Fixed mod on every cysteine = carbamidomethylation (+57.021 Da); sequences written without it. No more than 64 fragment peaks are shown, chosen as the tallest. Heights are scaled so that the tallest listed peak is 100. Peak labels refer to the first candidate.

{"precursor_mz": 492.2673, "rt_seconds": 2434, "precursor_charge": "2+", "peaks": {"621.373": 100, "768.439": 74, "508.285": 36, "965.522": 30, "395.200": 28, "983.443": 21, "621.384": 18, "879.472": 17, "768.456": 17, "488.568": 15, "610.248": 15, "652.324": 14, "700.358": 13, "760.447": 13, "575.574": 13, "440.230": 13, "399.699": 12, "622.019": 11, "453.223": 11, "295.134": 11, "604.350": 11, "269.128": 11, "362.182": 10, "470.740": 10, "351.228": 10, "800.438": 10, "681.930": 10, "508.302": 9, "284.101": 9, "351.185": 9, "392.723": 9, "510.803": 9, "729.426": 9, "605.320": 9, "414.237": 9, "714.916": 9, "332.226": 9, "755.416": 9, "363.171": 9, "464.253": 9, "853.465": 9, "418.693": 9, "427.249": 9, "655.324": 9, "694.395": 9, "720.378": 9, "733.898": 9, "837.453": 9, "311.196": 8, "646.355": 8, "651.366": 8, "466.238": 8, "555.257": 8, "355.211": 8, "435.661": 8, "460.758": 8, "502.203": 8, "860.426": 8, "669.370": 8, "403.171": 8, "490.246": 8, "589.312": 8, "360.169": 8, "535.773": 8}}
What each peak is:
363.171 → b3
395.200 → y3
508.285 → y4
604.350 → y5-NH3
621.373 → y5
646.355 → b6
768.439 → y6
Candidate sequences:
* NTFLLGYR (prob. 98%)
Elemental formula: C46H70N12O12 | Theoretical neutral mass: 982.5236 Da | Precursor mass error: -3.6 ppm | Measured neutral mass: 982.520 Da

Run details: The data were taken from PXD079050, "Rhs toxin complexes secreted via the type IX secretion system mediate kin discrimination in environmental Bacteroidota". Taxonomy: Chryseobacterium nematophagum. The proteins had been digested by trypsin. For these measurements the instrument was timsTOF HT.